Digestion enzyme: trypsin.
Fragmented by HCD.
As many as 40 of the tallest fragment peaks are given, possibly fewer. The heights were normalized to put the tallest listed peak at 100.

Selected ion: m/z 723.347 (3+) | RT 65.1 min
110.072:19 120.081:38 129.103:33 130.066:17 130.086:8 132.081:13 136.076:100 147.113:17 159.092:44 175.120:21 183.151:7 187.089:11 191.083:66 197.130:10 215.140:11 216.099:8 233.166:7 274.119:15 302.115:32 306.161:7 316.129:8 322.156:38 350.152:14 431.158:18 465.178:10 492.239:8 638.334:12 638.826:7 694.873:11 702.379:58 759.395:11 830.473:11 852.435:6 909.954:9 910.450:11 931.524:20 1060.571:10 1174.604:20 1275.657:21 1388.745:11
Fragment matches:
imm Y: 136.076
imm W: 159.092
y1: 175.120
internal LT-H2O: 197.130
internal LT: 215.140
internal TN: 216.099
internal WD-CO: 274.119
internal WD: 302.115
y2: 306.161
internal WE: 316.129
a2: 322.156
b2: 350.152
internal DWE: 431.158
b3: 465.178
y3: 492.239
y10++: 638.334
y11++: 694.873
y5: 702.379
y12++: 759.395
y6: 830.473
y13++: 852.435
y14++: 909.954
y14++ 13C: 910.450
y7: 931.524
y8: 1060.571
y9: 1174.604
y10: 1275.657
y11: 1388.745
Interpretation: YWDWELTNETKPIWMR
Probability: 99%
Modified residues: none
Chemical formula: C102H142N24O27S
Cleavages seen: 13 of 15
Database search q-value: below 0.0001